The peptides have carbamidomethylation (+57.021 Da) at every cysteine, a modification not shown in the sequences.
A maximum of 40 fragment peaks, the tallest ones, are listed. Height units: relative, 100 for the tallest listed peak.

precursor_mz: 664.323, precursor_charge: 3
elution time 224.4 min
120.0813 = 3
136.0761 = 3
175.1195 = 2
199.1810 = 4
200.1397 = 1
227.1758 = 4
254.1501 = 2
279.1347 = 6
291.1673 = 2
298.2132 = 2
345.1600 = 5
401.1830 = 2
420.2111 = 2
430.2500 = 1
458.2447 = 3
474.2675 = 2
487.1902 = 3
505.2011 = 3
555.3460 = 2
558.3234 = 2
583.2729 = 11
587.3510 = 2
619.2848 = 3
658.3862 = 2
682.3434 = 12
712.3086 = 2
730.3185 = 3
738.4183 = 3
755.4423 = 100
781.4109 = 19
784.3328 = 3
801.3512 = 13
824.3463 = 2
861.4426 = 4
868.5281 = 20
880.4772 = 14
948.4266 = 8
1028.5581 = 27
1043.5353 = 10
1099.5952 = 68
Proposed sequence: QNFDPQAFYVVVYEGSK (confidence 99%)
Formula: C93H131N21O28
Taxon: Toxoplasma gondii
Measured neutral mass: 1989.947 Da
Peaks accounted for:
120.0813,imm. F
136.0761,imm. Y
291.1673,y3
420.2111,y4
487.1902,b4-H2O
505.2011,b4
583.2729,y5
682.3434,y6
712.3086,b6-H2O
730.3185,b6
781.4109,y7
784.3328,b7-NH3
801.3512,b7
880.4772,y8
948.4266,b8
1043.5353,y9
Probable co-eluting peptide: LLACLPALLADR, 2+, precursor 663.39. Ions: y1 175.1195, b2 227.1758, b3 298.2132, b4 458.2447, y4 474.2675, y5 587.3510, y6 658.3862, y7 755.4423, y8 868.5281, y9 1028.5581, y10 1099.5952

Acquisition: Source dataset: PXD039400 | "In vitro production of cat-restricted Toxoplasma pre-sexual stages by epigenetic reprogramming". The study covers Homo sapiens and Toxoplasma gondii RH. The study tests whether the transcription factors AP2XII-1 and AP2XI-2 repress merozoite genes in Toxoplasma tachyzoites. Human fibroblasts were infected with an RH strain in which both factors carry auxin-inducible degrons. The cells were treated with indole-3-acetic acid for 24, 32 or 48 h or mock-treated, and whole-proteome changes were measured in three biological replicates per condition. Sample conditions: strain: RH AP2XII-1 mAID / AP2XI-2 mAID; material: infected human foreskin fibroblast cells; genotype: AP2XII-1 and AP2XI-2 conditional double knockdown (auxin-inducible degron); treatment: indole-3-acetic acid (AP2 depletion); time: 48 h; medium: DMEM with 10% fetal bovine serum. The proteins underwent trypsin digestion. Instrument = Q Exactive HF.